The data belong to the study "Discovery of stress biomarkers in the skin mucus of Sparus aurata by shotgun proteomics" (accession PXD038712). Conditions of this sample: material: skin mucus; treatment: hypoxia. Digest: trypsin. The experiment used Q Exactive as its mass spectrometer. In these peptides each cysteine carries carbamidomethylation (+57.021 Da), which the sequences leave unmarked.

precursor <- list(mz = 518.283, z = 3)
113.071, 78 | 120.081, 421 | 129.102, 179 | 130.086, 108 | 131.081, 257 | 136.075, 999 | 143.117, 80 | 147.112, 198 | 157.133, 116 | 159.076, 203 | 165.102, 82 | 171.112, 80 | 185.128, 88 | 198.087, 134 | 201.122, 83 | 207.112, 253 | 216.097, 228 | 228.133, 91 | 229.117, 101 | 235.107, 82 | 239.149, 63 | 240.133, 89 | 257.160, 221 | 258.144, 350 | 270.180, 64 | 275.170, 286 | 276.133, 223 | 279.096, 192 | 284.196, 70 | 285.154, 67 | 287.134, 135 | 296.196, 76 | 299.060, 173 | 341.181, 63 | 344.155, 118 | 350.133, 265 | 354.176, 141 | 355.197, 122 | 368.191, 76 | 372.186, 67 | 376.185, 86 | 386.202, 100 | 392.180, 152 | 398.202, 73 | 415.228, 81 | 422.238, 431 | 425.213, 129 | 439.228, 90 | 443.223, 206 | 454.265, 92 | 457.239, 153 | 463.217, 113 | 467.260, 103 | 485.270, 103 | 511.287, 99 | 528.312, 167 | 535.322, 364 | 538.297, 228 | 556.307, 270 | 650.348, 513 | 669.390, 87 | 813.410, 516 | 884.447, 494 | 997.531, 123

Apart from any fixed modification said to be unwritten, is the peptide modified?
None to report.

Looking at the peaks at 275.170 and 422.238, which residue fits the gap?
That is a gap of 147.068, so it matches phenylalanine (F) (residue mass 147.068).

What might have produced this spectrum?
ASGAVGLLAYDLFQK, probability 99%

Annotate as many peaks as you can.
147.112 -> y1+ | 275.170 -> y2+ | 422.238 -> y3+ | 535.322 -> y4+ | 650.348 -> y5+ | 813.410 -> y6+ | 884.447 -> y7+ | 997.531 -> y8+ | 159.076 -> b2+ | 216.097 -> b3+ | 287.134 -> b4+ | 386.202 -> b5+ | 443.223 -> b6+ | 556.307 -> b7+ | 669.390 -> b8+ | 129.102 -> y1-H2O+ | 130.086 -> y1-NH3+ | 257.160 -> y2-H2O+ | 258.144 -> y2-NH3+ | 398.202 -> y6-H2O++ | 198.087 -> b3-H2O+ | 368.191 -> b5-H2O+ | 425.213 -> b6-H2O+ | 538.297 -> b7-H2O+ | 131.081 -> a2+ | 415.228 -> a6+ | 528.312 -> a7+ | 143.117 -> internal-AV-CO | 157.133 -> internal-LA-CO | 171.112 -> internal-AV | 185.128 -> internal-LA | 201.122 -> internal-DL-CO | 207.112 -> internal-AY-CO | 228.133 -> internal-GAV | 229.117 -> internal-DL | 235.107 -> internal-AY | 270.180 -> internal-VGL | 276.133 -> internal-FQ | 279.096 -> internal-YD | 284.196 -> internal-GLL | 285.154 -> internal-GAVG | 350.133 -> internal-AYD | 376.185 -> internal-DLF | 392.180 -> internal-YDL | 463.217 -> internal-LAYD | 120.081 -> immonium F | 136.075 -> immonium Y

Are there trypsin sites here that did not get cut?
Count: 0.

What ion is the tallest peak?
m/z 136.075 is immonium Y: the immonium ion of tyrosine.

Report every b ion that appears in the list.
b2, b3, b4, b5, b6, b7 and b8.